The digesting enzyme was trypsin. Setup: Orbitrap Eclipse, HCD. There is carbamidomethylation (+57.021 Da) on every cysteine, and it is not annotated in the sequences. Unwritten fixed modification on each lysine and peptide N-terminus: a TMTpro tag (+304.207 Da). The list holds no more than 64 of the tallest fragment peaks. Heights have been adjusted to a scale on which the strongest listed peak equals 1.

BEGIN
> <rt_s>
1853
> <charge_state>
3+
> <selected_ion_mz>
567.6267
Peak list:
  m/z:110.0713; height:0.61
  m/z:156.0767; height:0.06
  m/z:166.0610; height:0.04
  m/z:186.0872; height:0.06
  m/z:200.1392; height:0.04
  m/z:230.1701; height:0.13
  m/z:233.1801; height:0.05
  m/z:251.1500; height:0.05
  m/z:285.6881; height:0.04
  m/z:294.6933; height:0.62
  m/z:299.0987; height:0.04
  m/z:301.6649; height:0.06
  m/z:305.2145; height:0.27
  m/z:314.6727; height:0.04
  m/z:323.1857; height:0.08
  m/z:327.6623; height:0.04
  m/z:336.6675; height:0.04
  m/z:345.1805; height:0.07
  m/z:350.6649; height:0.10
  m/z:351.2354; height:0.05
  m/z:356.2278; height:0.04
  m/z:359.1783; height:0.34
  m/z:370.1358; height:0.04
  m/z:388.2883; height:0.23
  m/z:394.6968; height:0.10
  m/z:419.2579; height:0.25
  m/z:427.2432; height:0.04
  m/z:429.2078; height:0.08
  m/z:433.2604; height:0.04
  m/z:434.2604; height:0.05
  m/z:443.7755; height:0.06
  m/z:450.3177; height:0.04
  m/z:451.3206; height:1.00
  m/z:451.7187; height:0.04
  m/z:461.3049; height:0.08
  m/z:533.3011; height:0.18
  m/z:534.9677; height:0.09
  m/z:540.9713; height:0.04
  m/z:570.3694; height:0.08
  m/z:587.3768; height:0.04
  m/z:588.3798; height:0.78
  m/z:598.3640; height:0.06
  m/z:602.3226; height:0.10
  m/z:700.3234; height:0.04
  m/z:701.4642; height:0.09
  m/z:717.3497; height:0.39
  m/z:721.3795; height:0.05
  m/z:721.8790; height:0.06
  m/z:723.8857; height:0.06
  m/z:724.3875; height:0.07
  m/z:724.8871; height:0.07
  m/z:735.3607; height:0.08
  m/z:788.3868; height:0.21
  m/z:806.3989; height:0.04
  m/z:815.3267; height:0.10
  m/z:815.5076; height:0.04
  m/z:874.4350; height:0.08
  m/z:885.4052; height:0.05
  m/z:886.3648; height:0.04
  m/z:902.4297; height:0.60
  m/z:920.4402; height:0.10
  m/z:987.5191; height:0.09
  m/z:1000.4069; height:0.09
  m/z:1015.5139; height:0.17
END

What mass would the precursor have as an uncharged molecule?
Neutral mass = 3 × (m/z − 1.00728) = 1699.858 Da.

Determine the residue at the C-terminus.
K (lysine).

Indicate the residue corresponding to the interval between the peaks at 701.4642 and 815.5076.
Spacing 114.0434 -> asparagine (N), residue mass 114.0429.

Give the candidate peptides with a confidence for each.
NNS(ph)DANIHK (very high)

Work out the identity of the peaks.
immonium H 110.0713
AN internal 186.0872
IH internal 251.1500
y2 2+ 294.6933
cleaved tag 305.2145
y3 2+ 351.2354
b1 419.2579
y5 2+ 443.7755
y1 451.3206
b2 533.3011
precursor-H3PO4 3+ 534.9677
y2-H2O 570.3694
y2 588.3798
b3-H3PO4 602.3226
y3 701.4642
b4-H3PO4 717.3497
b5-H3PO4 788.3868
b4 815.3267
y4 815.5076
b5 886.3648
b6-H3PO4 902.4297
b6 1000.4069
b7-H3PO4 1015.5139

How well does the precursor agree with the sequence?
Taking 567.6253 as the calculated m/z, the error equals +2.5 ppm.

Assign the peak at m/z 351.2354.
The peak at m/z 351.2354 belongs to y3 2+, i.e. the last 3 residues (IHK), charge 2+.

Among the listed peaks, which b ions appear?
b1, b2, b4, b5 and b6.

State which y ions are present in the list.
y1, y2, y3, y4 and y5.